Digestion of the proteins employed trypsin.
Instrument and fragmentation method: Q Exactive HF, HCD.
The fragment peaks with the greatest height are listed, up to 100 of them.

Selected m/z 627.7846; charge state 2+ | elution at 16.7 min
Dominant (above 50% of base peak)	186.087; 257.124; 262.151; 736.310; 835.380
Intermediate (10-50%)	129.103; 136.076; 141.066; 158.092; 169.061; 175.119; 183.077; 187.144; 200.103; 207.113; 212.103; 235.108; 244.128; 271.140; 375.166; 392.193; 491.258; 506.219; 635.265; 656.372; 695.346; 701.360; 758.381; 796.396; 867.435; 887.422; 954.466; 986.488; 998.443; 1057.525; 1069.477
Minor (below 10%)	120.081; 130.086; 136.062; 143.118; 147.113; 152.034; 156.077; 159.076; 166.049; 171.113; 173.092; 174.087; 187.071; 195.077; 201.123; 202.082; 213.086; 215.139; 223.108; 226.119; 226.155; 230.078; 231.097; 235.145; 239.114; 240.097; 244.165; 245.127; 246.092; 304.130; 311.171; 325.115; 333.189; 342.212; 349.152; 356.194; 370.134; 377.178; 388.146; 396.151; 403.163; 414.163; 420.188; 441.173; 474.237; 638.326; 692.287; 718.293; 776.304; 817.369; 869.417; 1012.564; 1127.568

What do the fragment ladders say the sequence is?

Precursor neutral mass is 1253.555 Da (m/z 627.7846, charge state 2+).

y series, reading in from the C-terminus, initial value water plus a proton (19.018):
y1 175.119: +156.101 = R
y2 262.151: +87.032 = S
y3 377.178: +115.027 = D
y4 506.219: +129.041 = E
y5 635.265: +129.046 = E
y6 736.310: +101.045 = T
y7 835.380: +99.070 = V
y8 998.443: +163.063 = Y
y9 1069.477: +71.034 = A
Gap from the last y ion to MH+: 185.08 = a gap, perhaps A + N, or G + Q

b-ion ladder, read starting at the N-terminus, from a single proton (1.007):
b2 186.087: +185.080 = a gap, perhaps A + N, or G + Q
b3 257.124: +71.037 = A
b4 420.188: +163.064 = Y

Putting the steps together: [gap 185.080]AYVTEEDSR. This is not a full sequence.

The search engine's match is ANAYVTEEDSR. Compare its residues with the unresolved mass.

185.080 = AN (calculated 185.080)
Its calculated mass is 1253.552 Da, and the precursor gives 1253.555.

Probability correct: 99%
Assigned peaks: 186.087 b2, 262.151 y2, 257.124 b3, 736.310 y6, 835.380 y7, 998.443 y8, 169.061 b2-17, 136.076 imm. Y, 175.119 y1, 1069.477 y9, 158.092 a2, 392.193 a4, 635.265 y5, 506.219 y4, 207.113 int AY-28, 235.108 int AY, 349.152 int NAY, 420.188 b4, 403.163 b4-17, 239.114 b3-18, 377.178 y3, 240.097 b3-17, 231.097 int TE, 213.086 int TE-18, 201.123 int VT, 817.369 y7-18, 718.293 y6-18, 245.127 y2-17